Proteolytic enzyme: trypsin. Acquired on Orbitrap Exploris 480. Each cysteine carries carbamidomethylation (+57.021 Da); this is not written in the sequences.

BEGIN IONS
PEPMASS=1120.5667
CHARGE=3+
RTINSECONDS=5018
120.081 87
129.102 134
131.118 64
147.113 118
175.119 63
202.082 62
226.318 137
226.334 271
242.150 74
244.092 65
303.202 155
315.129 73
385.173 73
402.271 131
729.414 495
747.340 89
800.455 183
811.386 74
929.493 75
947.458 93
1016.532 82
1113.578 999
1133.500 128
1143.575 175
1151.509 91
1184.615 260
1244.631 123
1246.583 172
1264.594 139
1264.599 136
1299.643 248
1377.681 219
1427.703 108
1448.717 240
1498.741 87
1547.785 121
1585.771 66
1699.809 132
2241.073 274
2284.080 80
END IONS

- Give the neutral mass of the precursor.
  Neutral mass: 3358.678 Da; formula: (m/z − 1.00728) × 3.

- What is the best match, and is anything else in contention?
  AFNNKGDGPYSLIAVINSAQDAPSEAPTEVGVK (99%)

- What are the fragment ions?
  y11 = 1113.578; y7 = 729.414; y12 = 1184.615; y13 = 1299.643; b14 = 1448.717; b13 = 1377.681; y8 = 800.455; b12-H2O = 1246.583; y3 = 303.202; b12 = 1264.594; y1-H2O = 129.102; y17 = 1699.809; y4 = 402.271; b11-H2O = 1133.500; b15 = 1547.785; y1 = 147.113; y14 = 1427.703; b11 = 1151.509; b7 = 747.340; y15 = 1498.741; F immonium = 120.081; y10 = 1016.532; y9 = 929.493; int(APSE) = 385.173; int(AQD) = 315.129; y16 = 1585.771; int(QD) = 244.092; int(NS) = 202.082